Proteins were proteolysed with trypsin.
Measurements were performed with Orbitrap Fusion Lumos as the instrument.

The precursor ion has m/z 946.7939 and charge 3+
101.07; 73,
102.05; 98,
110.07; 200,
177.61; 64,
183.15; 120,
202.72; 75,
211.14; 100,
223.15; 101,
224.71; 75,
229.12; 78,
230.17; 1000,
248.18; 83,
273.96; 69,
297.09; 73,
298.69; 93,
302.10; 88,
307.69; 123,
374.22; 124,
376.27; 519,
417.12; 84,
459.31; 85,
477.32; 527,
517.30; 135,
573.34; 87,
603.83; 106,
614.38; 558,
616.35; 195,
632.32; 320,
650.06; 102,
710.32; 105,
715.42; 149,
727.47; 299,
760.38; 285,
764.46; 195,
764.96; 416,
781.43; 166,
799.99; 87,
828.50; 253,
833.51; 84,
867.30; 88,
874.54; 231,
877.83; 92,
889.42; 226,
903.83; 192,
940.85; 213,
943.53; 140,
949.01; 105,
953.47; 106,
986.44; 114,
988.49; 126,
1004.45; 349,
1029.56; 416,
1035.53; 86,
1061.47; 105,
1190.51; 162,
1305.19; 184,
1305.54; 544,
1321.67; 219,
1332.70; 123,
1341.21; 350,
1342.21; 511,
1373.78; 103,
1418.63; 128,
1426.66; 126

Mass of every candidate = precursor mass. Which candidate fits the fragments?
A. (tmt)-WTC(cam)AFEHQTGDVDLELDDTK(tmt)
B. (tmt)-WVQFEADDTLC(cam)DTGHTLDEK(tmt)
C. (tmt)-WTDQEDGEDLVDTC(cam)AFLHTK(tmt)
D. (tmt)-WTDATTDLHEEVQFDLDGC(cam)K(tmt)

(tmt)-WTDQEDGEDLVDTC(cam)AFLHTK(tmt), candidate C.

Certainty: 0.99
Peak labels: imm(Q) = 101.07, imm(E) = 102.05, imm(H) = 110.07, DL internal = 229.12, cleaved tag = 230.17, y3-H2O^2+ = 298.69, EDG internal = 302.10, y3^2+ = 307.69, y1 = 376.27, DGED internal = 417.12, y2-H2O = 459.31, y2 = 477.32, b2 = 517.30, y8^2+ = 603.83, y3 = 614.38, b3 = 632.32, y4 = 727.47, b4 = 760.38, y5 = 874.54, b5 = 889.42, b6-H2O = 986.44, b6 = 1004.45, b7 = 1061.47, b8 = 1190.51, b9 = 1305.54, y9 = 1321.67, b10 = 1418.63